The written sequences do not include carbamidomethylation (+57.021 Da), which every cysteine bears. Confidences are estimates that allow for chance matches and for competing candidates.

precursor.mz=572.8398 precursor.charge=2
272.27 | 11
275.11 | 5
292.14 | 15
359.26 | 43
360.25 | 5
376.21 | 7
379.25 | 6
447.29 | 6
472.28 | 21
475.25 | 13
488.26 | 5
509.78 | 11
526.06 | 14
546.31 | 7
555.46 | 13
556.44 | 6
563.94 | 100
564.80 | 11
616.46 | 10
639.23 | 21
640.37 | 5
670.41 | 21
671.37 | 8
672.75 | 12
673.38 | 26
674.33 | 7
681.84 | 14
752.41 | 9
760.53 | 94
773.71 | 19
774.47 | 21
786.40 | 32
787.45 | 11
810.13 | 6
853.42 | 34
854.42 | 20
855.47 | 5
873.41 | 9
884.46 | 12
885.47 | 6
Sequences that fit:
1) LFDVVVISPR: very high
Calculated monoisotopic mass: 1143.6652 Da
Mass error: -0.1 ppm
Matched intensity: 51%
Measured neutral mass: 1143.665 Da
Order not fixed by the main ion series: L1-F2, P9-R10
Fragment ions: 272.27 y2 | 359.26 y3 | 472.28 y4 | 670.41 y6 | 884.46 y8 | 376.21 b3 | 475.25 b4 | 673.38 b6 | 786.40 b7 | 873.41 b8 | 752.41 y7-NH3 | 447.29 a4 | 546.31 a5 | 563.94 p-H2O++ | 360.25 y3 isotope | 671.37 y6 isotope | 674.33 b6 isotope | 787.45 b7 isotope | 885.47 y8 isotope

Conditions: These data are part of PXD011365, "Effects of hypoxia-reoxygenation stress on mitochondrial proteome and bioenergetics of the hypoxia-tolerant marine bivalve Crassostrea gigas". organism=Magallana gigas. Recorded for this sample: material: gill mitochondria; extract: phosphoprotein-enriched mitochondrial proteins. Digestion enzyme: trypsin. The fragment scans are low resolution (about ±0.5 m/z).